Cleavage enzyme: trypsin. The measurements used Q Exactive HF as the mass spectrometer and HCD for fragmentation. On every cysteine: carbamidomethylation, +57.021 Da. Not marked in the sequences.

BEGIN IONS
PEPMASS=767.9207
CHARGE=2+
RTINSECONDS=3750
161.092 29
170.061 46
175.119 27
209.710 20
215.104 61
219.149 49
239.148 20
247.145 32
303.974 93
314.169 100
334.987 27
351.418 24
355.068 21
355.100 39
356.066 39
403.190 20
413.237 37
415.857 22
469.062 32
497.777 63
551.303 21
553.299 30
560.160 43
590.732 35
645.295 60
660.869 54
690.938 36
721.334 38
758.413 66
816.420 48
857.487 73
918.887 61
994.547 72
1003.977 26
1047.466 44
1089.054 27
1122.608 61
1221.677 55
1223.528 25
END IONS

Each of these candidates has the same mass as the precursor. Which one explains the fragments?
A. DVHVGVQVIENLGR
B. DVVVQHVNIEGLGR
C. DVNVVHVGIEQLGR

B. Looking at matched b and y ions, we get 3 for A, 11 for B and 3 for C.

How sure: 0.99
Matched peaks: 175.119 [y1]; 215.104 [b2]; 314.169 [b3]; 413.237 [b4]; 497.777 [y9++]; 553.299 [y10-NH3++]; 660.869 [y12++]; 758.413 [y7]; 857.487 [y8]; 994.547 [y9]; 1122.608 [y10]; 1221.677 [y11]